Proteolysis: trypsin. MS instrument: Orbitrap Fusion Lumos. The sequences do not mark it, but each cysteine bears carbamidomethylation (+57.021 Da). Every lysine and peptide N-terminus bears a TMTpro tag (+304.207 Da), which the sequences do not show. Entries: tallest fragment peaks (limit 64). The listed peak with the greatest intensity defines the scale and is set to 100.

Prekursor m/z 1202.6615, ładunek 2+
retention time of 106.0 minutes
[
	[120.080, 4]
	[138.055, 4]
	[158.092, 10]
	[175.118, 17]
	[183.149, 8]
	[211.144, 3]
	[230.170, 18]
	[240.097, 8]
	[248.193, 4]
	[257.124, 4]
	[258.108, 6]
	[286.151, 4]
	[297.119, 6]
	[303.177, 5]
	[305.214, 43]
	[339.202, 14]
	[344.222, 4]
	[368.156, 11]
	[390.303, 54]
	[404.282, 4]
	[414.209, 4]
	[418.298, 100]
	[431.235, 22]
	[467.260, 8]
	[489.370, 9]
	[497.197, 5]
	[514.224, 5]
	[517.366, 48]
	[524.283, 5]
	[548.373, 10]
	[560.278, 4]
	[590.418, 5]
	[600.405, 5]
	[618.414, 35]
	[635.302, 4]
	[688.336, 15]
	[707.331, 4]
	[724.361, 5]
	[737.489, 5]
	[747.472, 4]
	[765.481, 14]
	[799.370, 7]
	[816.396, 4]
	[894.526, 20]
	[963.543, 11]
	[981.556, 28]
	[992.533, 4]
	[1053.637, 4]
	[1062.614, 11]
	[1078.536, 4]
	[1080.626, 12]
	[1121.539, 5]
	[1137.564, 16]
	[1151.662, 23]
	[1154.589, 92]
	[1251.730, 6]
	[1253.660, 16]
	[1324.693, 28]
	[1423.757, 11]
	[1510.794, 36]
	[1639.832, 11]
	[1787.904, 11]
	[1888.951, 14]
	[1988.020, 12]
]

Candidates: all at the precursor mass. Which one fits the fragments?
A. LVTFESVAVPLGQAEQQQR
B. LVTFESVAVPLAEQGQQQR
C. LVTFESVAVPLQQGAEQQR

Answer: C

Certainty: near certain, 99%
Assigned peaks: 120.08 immonium F | 158.09 y1-NH3 | 175.12 y1 | 183.15 internal PL-CO | 211.14 internal PL | 240.10 internal EQ-H2O | 257.12 internal QQ | 258.11 internal EQ | 286.15 y2-NH3 | 303.18 y2 | 305.21 cleaved tag | 339.20 internal PLQ | 390.30 a1 | 414.21 y3-NH3 | 418.30 b1 | 431.24 y3 | 467.26 internal PLQQ | 489.37 a2 | 517.37 b2 | 524.28 internal PLQQG | 560.28 y4 | 590.42 a3 | 600.41 b3-H2O | 618.41 b3 | 688.34 y6 | 737.49 a4 | 747.47 b4-H2O | 765.48 b4 | 799.37 y7-NH3 | 816.40 y7 | 894.53 b5 | 963.54 b6-H2O | 981.56 b6 | 1062.61 b7-H2O | 1080.63 b7 | 1137.56 y10-NH3 | 1151.66 b8 | 1154.59 y10 | 1253.66 y11 | 1324.69 y12 | 1423.76 y13 | 1510.79 y14 | 1639.83 y15